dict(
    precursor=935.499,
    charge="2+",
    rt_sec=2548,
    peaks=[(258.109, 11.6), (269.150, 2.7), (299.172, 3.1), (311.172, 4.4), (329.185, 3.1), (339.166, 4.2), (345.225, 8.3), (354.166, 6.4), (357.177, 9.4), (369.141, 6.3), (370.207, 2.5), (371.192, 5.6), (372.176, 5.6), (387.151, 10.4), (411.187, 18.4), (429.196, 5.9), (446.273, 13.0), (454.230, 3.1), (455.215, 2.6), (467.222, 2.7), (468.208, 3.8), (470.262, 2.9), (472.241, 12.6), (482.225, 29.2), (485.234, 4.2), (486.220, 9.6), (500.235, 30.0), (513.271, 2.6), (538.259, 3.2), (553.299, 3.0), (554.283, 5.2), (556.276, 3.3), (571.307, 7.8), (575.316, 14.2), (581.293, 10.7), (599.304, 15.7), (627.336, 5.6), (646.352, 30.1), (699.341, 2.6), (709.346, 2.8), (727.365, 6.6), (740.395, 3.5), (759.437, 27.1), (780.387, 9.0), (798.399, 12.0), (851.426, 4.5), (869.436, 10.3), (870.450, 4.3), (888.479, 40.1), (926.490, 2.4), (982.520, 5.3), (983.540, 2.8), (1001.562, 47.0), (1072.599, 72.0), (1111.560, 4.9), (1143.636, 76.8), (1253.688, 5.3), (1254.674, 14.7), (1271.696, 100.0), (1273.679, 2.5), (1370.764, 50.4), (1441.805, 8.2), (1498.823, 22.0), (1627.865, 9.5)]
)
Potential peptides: {"EIEGAVQAALEIAETGLR": 0.99}
Elemental formula: C80H136N22O29 | Calculated mass: 1868.9844 Da | Backbone bonds with an ion: 14 of 17 | Residues whose order the peaks leave open: E1-I2, G16-R18
What each peak is: y12 at 1271.70; y11 at 1143.64; y10 at 1072.60; y13 at 1370.76; y9 at 1001.56; y8 at 888.48; y6 at 646.35; b5 at 500.24; b5-H2O at 482.23; y7 at 759.44; y15 at 1498.82; b4-H2O at 411.19; b6 at 599.30; y12-NH3 at 1254.67; y5 at 575.32; y4 at 446.27; a5 at 472.24; b8 at 798.40; internal-EGA at 258.11; b6-H2O at 581.29; b9 at 869.44; y16 at 1627.87; internal-EGAV at 357.18; b8-H2O at 780.39; y3 at 345.23; y14 at 1441.81; a6 at 571.31; b7 at 727.37; b3-H2O at 354.17; b4 at 429.20; b3 at 372.18; internal-IEGA at 371.19; b10 at 982.52; y12-H2O at 1253.69; b11 at 1111.56; b9-H2O at 851.43; internal-AVQ at 299.17; b7-H2O at 709.35; internal-AVQA at 370.21; parent-H2O^2+ at 926.49

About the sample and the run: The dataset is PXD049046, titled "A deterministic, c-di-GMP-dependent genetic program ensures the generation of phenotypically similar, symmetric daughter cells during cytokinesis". The sample analysed here came from Myxococcus xanthus. Sample conditions: material: cells; treatment: biotin 100 µM and cephalexin 35 µg/ml; time: 4 h; medium: 1% CTT liquid medium; extract: streptavidin enrichment of biotinylated proteins, on-bead tryptic digest. Digestion: trypsin. Acquired on Orbitrap Exploris 480 with HCD.